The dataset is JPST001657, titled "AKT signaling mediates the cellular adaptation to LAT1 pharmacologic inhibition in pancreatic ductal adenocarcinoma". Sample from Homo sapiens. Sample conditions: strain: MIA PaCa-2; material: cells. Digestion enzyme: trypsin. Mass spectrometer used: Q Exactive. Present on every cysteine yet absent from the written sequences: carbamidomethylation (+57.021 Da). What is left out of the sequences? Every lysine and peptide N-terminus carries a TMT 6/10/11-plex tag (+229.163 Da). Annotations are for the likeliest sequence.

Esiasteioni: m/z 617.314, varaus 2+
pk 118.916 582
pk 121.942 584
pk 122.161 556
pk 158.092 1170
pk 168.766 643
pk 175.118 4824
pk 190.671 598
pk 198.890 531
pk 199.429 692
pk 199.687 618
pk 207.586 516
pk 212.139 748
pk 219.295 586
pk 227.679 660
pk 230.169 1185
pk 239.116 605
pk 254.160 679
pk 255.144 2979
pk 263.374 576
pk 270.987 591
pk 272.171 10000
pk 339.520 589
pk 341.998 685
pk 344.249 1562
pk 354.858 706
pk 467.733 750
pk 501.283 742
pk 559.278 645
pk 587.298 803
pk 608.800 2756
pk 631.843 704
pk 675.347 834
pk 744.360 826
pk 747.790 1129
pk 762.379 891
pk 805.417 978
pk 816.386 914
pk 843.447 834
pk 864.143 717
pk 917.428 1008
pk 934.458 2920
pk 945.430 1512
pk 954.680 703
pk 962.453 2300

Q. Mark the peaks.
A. y1-NH3 at 158.092 | y1 at 175.118 | whole tag at 230.169 | y2-H2O at 254.160 | y2-NH3 at 255.144 | y2 at 272.171 | y5 at 559.278 | parent-NH3^2 at 608.800 | b3 at 675.347 | b4-H2O at 744.360 | b4 at 762.379 | b5-NH3 at 816.386 | a6 at 934.458 | b6-NH3 at 945.430 | b6 at 962.453

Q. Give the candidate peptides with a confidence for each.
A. RCESAEPR (confidence 90%)

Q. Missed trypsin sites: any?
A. Uncut after R1; total 1.

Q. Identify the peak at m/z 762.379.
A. That peak, m/z 762.379, is b4: the first 4 residues (RCES), charge 1+.